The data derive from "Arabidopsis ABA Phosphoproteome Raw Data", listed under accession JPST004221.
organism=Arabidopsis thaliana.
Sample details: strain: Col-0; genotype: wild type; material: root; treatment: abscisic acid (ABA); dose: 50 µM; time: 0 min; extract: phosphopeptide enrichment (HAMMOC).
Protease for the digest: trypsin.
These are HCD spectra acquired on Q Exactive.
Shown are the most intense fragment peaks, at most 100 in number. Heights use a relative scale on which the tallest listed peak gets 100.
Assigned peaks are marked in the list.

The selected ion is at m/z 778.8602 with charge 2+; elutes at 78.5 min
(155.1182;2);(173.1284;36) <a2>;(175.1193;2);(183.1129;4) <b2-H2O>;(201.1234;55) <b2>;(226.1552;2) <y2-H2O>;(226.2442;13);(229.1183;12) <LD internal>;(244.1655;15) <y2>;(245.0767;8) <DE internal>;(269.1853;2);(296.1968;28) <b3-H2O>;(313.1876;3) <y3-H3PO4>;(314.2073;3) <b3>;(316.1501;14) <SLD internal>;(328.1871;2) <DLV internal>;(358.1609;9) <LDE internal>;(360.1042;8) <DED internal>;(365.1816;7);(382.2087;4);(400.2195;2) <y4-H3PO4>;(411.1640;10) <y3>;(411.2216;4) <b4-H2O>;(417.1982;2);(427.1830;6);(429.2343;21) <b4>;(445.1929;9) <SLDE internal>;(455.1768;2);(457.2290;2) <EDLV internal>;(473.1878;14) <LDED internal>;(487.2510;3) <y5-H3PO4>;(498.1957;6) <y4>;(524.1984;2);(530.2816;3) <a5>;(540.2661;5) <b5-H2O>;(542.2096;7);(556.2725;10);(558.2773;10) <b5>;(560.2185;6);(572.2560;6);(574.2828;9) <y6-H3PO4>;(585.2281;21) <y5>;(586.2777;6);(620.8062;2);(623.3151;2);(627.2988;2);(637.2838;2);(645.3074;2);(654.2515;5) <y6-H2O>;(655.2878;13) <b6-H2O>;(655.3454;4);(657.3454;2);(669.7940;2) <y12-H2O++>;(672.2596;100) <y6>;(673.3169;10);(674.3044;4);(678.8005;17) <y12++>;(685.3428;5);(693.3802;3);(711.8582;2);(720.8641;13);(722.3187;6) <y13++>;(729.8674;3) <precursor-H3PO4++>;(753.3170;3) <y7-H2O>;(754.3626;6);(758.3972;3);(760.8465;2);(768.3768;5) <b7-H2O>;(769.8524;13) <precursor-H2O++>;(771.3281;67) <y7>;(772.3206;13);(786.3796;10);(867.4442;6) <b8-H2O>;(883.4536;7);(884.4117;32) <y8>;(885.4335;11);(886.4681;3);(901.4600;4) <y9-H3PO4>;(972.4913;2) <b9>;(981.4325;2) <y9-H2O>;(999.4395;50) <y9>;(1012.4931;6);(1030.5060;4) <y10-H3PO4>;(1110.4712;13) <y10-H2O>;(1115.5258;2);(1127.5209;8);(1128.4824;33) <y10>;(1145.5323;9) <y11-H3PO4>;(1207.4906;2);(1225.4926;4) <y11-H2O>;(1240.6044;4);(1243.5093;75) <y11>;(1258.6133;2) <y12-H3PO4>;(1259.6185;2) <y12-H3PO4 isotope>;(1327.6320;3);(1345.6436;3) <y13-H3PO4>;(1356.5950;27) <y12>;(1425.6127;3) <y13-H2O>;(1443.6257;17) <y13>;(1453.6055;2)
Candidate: LSLDEDLVSSSS(+79.97)PK
How sure: high, 98%
Modified residues: phosphorylation on S12 | Backbone bonds with an ion: 12 of 13 | Neutral mass: 1555.706 Da